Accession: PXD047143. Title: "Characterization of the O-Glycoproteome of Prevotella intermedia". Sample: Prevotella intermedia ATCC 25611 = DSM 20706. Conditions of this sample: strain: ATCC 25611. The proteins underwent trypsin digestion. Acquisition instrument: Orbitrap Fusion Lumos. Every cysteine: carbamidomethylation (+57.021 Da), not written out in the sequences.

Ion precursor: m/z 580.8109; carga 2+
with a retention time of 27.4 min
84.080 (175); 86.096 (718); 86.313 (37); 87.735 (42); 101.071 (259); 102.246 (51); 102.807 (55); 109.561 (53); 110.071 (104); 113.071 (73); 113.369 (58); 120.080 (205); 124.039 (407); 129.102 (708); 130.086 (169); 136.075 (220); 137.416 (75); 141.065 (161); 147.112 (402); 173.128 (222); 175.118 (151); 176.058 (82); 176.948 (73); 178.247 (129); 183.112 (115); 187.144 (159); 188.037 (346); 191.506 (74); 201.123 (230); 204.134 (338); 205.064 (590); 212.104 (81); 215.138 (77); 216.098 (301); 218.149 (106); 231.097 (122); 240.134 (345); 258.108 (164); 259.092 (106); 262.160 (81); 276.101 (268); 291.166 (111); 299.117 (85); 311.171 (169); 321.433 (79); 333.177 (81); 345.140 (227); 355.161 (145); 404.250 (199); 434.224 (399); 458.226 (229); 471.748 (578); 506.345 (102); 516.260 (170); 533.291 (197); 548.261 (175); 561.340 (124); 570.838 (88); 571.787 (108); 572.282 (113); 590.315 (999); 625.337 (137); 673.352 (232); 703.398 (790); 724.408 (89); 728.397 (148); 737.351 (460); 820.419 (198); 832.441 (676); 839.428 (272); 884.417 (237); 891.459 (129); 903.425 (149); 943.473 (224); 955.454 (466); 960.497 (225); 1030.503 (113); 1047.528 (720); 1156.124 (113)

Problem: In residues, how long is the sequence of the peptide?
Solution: A total of 11 residues.

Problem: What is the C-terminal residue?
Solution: K (lysine).

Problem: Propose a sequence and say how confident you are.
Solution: ISQELGVTEGK
Confidence: 99%

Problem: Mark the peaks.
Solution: {"84.08": "K-NH3 immonium", "86.10": "L/I immonium", "101.07": "Q immonium", "129.10": "y1-H2O", "130.09": "y1-NH3", "147.11": "y1", "173.13": "a2", "183.11": "b2-H2O", "201.12": "b2", "204.13": "y2", "216.10": "int SQ", "231.10": "int TE", "258.11": "int QE", "311.17": "b3-H2O", "333.18": "y3", "345.14": "int SQE", "434.22": "y4", "458.23": "b4", "471.75": "y9-H2O++", "516.26": "y5-NH3", "533.29": "y5", "590.32": "y6", "703.40": "y7", "832.44": "y8", "943.47": "y9-NH3", "960.50": "y9", "1030.50": "y10-NH3", "1047.53": "y10"}
Probably co-isolated: GM(+15.99)AFGM(+15.99)EIGSK (2+), giving b2 205.06, b3 276.10, y3 291.17, y4 404.25, y7 737.35, y8 884.42, y9 955.45